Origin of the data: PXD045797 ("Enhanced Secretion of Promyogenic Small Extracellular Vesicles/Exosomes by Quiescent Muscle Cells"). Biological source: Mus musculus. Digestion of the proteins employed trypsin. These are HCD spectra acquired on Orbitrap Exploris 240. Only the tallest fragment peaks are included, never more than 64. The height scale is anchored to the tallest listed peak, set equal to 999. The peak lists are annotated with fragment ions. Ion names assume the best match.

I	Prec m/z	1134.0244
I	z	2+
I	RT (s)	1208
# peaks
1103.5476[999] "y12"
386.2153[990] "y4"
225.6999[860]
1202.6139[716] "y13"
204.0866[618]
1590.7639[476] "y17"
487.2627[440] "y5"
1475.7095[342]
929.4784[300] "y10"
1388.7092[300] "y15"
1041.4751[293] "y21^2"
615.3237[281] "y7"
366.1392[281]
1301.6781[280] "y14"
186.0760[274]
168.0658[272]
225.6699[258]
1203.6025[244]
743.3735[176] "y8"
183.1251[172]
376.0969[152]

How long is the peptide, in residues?
Number of residues: 23.

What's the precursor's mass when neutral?
It comes to 2266.034 Da, via (m/z − 1.00728) × 2.

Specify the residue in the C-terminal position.
R = arginine.

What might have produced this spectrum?
* GQGPC(+71.04)YDSSVVSSSVQGATPGGR	99%